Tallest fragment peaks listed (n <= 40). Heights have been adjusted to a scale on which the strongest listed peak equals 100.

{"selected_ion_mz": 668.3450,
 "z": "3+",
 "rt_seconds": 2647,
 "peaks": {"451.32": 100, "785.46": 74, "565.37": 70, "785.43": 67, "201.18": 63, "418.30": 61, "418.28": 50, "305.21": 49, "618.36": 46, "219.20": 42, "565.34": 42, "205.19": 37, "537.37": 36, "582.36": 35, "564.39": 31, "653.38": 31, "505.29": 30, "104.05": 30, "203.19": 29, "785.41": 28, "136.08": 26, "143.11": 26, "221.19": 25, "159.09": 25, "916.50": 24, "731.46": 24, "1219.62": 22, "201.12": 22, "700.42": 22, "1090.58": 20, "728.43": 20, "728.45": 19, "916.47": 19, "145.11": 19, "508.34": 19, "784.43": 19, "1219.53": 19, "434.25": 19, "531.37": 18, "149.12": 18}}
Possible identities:
#1 [iTRAQ8plex]-LFYGMSSEMAMK[iTRAQ8plex]	99%
PTMs: an iTRAQ 8-plex tag on the N-terminus and an iTRAQ 8-plex tag on K12 | Molecular formula: C75[13C]14H143N19[15N]2O24S3 | Explained intensity: 43% | Bond coverage: 8 of 11 | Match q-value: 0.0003 | From protein: GMP reductase (GMPR2, A0ABI8A1I7) | Protein's organism: Felis catus | Precursor neutral mass: 2002.013 Da | Order not fixed by the main ion series: S6-E8, M9-A10
Labelled peaks:
104.05,imm M
136.08,imm Y
305.21,cleaved tag
418.30,b1
451.32,y1
537.37,a2
565.34,y2-NH3
565.37,b2
582.36,y2
728.43,b3
784.43,y4
785.46,b4
916.50,b5

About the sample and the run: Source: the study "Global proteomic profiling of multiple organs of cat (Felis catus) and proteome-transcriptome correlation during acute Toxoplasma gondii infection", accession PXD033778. In terms of species, the sample is from Felis catus. Recorded for this sample: time: 7 days post-infection. The protein sample was treated with trypsin for digestion. Instrument | TripleTOF 5600.